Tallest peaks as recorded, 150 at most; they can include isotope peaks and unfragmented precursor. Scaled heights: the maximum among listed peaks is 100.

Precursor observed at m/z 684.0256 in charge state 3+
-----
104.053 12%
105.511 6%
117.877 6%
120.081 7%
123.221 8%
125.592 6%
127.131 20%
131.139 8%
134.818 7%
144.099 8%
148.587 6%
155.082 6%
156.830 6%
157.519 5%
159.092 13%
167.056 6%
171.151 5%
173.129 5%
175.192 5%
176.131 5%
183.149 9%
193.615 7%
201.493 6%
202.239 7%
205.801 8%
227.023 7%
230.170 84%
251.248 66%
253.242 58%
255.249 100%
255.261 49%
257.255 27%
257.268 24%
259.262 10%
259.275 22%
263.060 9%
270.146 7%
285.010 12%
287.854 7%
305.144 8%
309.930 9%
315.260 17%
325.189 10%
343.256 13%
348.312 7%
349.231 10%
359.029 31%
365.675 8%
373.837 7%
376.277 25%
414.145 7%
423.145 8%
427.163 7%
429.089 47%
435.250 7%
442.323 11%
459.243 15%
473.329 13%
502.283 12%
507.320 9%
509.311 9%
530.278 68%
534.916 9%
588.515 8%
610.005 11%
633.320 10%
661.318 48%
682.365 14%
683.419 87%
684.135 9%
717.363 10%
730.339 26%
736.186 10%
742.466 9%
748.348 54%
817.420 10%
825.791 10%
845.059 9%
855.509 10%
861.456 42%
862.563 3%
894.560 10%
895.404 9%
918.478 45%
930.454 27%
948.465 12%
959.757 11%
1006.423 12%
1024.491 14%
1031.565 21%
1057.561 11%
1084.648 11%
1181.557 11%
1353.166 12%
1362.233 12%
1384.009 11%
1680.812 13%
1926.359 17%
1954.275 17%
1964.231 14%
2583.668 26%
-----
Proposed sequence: [+229.1629]-DNAMSLSAIGPINNFTR
Estimated probability: 99%
Other candidates: none in contention
Explained intensity: 30%
Cleavages seen: 8 of 16
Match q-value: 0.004
Order not fixed by the main ion series: D1-N2, L6-S7, P11-R17
Fragment annotation:
y7: 861.456
y8: 918.478
y9: 1031.565
b2: 459.243
b3: 530.278
b4: 661.318
b5: 748.348
b7: 948.465
b5-18: 730.339
b7-18: 930.454
a3: 502.283
a4: 633.320
PIN internal: 325.189
imm(M): 104.053
imm(F): 120.081
tag ion: 230.170
reporter ion: 127.131
reporter ion: 131.139

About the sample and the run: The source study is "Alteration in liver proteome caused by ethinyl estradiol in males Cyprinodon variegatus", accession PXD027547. The sample material stems from Cyprinodon variegatus. Recorded for this sample: run type: fraction series; material: liver; sex: male; TMT mix: 5 ethinyl estradiol 100 ng/L pools and 5 solvent control (DMSO) pools; time: 7 days exposure. The enzyme used for digestion was trypsin. The instrument was LTQ Orbitrap Elite.